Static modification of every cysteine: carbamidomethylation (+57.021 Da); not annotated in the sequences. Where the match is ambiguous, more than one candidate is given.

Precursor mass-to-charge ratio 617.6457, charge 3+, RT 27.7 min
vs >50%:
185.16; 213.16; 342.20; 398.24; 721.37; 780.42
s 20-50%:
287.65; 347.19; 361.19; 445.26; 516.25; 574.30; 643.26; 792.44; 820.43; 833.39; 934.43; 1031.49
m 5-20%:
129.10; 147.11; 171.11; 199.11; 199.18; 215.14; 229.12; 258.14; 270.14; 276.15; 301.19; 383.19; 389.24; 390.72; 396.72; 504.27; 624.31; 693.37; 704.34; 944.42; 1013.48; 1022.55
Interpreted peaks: y1-H2O 129.10 | y1 147.11 | internal-PT-CO 171.11 | internal-PT 199.11 | internal-DI 229.12 | y2-H2O 258.14 | y2 276.15 | b5++ 287.65 | b6++ 361.19 | y3 389.24 | b4 445.26 | y4 504.27 | y9++ 516.25 | b5 574.30 | internal-PLHEF 624.31 | internal-PTEEAD 643.26 | a6 693.37 | y6 704.34 | b6 721.37 | a7 792.44 | b7 820.43 | y7 833.39 | y8 934.43 | y9-H2O 1013.48 | y9 1031.49
Possible peptides:
1) PPLHEFVPTEEADIEK	99%
Mods: none | Intensity explained: 55% | Source protein: Pyruvate, phosphate dikinase (ppdK, A0AAQ2UFV3) | Protein's organism: Roseburia intestinalis | Specificity: one end was not made by the enzyme | Residues the ladder does not order: P1-H4, E11-A12

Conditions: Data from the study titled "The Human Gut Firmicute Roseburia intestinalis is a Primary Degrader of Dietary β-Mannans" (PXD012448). The sample was prepared from Roseburia intestinalis L1-82. The sample: strain: L1-82; genome: PRJNA30005; medium: YCFA with 0.5% glucose; time: mid-exponential phase. Digestion of the proteins employed trypsin. Instrument: Q Exactive; fragmentation: HCD.